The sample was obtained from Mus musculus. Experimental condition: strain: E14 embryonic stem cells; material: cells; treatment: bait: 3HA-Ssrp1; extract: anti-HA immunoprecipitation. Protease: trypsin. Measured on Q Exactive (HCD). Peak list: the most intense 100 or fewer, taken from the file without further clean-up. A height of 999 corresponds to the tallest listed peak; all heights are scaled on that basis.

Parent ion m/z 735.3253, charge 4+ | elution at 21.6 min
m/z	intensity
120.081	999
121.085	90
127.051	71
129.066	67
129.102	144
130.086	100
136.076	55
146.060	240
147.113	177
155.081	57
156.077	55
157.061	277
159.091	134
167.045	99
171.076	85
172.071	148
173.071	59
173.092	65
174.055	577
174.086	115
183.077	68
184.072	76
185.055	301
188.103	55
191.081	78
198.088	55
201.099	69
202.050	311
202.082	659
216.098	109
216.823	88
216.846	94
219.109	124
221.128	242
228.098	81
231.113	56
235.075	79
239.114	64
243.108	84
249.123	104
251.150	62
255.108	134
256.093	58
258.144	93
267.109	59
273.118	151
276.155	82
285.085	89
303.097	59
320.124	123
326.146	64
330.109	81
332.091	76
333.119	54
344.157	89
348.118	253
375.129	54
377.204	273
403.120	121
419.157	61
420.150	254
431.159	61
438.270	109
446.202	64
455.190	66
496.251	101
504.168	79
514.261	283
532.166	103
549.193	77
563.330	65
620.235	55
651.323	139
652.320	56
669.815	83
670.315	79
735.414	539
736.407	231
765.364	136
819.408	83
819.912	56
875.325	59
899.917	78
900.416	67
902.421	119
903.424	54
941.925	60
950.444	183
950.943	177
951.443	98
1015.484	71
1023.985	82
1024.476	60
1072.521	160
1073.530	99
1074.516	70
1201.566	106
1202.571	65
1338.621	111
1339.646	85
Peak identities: 147.113 y_1+ +K, 276.155 y_2+ +E, 377.204 y_3+ +T, 514.261 y_4+ +H, 651.323 y_5+ +H, 765.364 y_6+ +N, 902.421 y_7+ +H, 1072.521 y_9+ +GL, 1201.566 y_10+ +E, 1338.621 y_11+ +H, 669.815 y_11++, 819.408 y_14++ +SVL, 899.917 y_15++ +C[+58.0055], 950.444 y_16++ +T, 1023.985 y_17++ +F, 1074.516 y_18++ +T, 202.082 b_2+ +SN, 420.150 b_3+ +W[+31.9898], 549.193 b_4+ +E, 620.235 b_5+ +A, 129.102 y_1-H2O+, 130.086 y_1-NH3+, 258.144 y_2-H2O+, 496.251 y_4-H2O+, 249.123 y_4-NH3++, 941.925 y_16-NH3++, 184.072 b_2-H2O+, 185.055 b_2-NH3+, 403.120 b_3-NH3+, 532.166 b_4-NH3+, 875.325 b_8-NH3+, 174.086 a_2+, 129.066 internal-AG, 172.071 internal-GN, 188.103 internal-NT-CO, 198.088 internal-NT-H2O, 216.098 internal-NT, 239.114 internal-HT, 243.108 internal-AGN, 251.150 internal-LH, 255.108 internal-GNT-H2O, 267.109 internal-HE, 273.118 internal-GNT, 320.124 internal-W[+31.9898]E-CO, 330.109 internal-W[+31.9898]E-H2O, 333.119 internal-NW[+31.9898], 344.157 internal-AGNT, 348.118 internal-W[+31.9898]E, 419.157 internal-W[+31.9898]EA, 120.081 F immonium, 159.091 W immonium, 121.085 F immonium M+1, 670.315 y_11++ M+1, 819.912 y_14++ M+1, 900.416 y_15++ M+1, 903.424 y_7+ M+1, 950.943 y_16++ M+1, 951.443 y_16++ M+2, 1073.530 y_9+ M+1, 1202.571 y_10+ M+1
Candidate: SNW[+31.9898]EAGNTFTC[+58.0055]SVLHEGLHNHHTEK - about even
Measured neutral mass: 2937.272 Da